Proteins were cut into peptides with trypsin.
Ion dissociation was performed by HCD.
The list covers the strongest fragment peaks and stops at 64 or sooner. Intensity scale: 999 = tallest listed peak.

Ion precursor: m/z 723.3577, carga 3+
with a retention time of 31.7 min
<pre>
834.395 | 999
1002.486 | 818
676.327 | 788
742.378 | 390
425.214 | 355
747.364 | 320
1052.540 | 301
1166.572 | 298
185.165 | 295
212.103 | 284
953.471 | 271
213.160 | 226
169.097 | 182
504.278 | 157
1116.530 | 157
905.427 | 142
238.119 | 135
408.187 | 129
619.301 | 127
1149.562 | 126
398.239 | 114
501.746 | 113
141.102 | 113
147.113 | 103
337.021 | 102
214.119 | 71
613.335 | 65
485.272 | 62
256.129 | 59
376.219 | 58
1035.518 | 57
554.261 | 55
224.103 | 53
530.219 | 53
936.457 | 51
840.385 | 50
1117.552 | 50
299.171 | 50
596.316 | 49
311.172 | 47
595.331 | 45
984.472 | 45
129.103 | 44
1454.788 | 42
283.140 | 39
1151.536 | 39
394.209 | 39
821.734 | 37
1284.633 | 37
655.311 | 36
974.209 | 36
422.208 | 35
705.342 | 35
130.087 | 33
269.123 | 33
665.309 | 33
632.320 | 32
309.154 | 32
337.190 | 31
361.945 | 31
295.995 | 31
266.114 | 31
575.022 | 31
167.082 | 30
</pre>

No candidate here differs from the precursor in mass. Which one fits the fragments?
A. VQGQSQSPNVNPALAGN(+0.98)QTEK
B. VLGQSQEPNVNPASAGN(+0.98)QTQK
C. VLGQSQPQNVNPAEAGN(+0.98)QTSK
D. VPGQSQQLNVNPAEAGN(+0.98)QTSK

Best fit: B
Matched b and y ions stand at 1 for A, 19 for B, 5 for C and 1 for D.

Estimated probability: 95%
Peaks accounted for: 147.113 y_1; 376.219 y_3; 504.278 y_4; 619.301 y_5; 676.327 y_6; 747.364 y_7; 834.395 y_8; 905.427 y_9; 1002.486 y_10; 501.746 y_10²⁺; 1116.530 y_11; 213.160 b_2; 398.239 b_4; 485.272 b_5; 613.335 b_6; 742.378 b_7; 953.471 b_9; 1052.540 b_10; 1166.572 b_11; 129.103 y_1-H2O; 130.087 y_1-NH3; 984.472 y_10-H2O; 705.342 y_14-NH3²⁺; 1035.518 b_10-NH3; 1149.562 b_11-NH3; 185.165 a_2; 141.102 int. PA-CO; 169.097 int. PA; 212.103 int. PN; 214.119 int. NV; 238.119 int. PAS-H2O; 256.129 int. PAS; 283.140 int. NPA; 299.171 int. LGQ; 311.172 int. PNV; 425.214 int. PNVN